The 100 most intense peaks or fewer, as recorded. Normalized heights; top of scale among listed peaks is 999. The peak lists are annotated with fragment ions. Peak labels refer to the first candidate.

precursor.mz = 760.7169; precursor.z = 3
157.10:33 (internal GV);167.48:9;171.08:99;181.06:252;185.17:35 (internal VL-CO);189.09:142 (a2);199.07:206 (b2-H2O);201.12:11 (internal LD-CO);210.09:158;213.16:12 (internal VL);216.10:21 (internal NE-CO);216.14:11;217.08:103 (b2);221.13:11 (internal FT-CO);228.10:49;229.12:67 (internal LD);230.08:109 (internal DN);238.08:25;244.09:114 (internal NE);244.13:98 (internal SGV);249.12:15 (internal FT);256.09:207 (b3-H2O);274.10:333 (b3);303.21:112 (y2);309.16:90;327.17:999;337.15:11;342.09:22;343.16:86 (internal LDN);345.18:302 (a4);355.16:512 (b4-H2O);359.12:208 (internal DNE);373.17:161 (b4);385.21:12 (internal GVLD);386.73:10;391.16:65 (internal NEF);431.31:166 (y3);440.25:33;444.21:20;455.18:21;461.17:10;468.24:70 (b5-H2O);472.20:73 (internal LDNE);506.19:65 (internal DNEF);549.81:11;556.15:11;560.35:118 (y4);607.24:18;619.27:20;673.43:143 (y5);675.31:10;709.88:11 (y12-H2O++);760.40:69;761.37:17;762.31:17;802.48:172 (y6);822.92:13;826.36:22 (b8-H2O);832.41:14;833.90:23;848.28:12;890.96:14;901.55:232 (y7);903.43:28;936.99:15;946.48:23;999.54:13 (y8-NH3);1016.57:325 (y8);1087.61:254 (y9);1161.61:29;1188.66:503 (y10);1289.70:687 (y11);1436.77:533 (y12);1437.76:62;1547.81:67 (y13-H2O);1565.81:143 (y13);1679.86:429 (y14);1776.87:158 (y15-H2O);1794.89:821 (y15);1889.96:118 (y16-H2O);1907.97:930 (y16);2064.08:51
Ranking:
  ESGVLDNEFTTADVELEKRK	99%
Theoretical neutral mass: 2279.1281 Da
Explained intensity: 80%
Bond coverage: 17 of 19

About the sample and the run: The material is from Nitrososphaera viennensis EN76. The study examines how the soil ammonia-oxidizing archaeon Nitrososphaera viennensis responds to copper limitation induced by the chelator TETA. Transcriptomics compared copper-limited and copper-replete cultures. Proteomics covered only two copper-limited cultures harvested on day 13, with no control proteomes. Conditions of this sample: strain: EN76; material: cells; treatment: copper limitation (TETA chelator); time: 13 days; extract: TRIzol protein extract. enzyme=trypsin. Which instrument? Q Exactive Plus. The peak lists were processed by MaxQuant, which moves fragments of known charge to their 1+ m/z.